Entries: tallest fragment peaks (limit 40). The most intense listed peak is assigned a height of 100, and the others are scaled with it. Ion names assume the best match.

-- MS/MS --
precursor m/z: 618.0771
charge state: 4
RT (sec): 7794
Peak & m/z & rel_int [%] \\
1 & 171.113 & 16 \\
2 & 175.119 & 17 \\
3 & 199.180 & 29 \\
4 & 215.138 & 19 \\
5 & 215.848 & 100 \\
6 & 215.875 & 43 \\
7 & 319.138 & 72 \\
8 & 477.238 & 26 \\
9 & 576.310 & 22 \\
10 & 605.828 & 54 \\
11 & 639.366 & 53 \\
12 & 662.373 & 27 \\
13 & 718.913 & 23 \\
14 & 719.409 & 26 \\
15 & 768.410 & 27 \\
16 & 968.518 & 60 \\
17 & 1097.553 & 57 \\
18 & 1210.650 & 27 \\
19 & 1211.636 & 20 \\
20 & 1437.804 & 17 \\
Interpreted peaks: 175.119 [y1 +R], 639.366 [y5], 768.410 [y6 +E], 968.518 [y8 +SL], 1210.650 [y10 +LE], 605.828 [y10²⁺], 662.373 [y11²⁺ +I], 718.913 [y12²⁺ +L], 319.138 [b3 +NGF], 171.113 [internal AV], 719.409 [y12²⁺ isotope]
Candidate sequences: {"NGFVMGEGAAVLILESLEHAQKR": "90%"}
Modified residues: none | Theoretical neutral mass: 2468.2846 Da | Precursor error: -2.1 ppm | Neutral mass: 2468.279 Da | Residues whose order the peaks leave open: N1-F3, V4-V11, L14-E15, S16-L17, H19-K22

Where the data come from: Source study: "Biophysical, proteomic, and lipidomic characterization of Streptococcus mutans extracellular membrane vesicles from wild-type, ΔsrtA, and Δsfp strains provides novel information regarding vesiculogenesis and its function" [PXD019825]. The sample was sourced from Streptococcus mutans serotype C. For digestion, trypsin was used. Spectra from Q Exactive HF.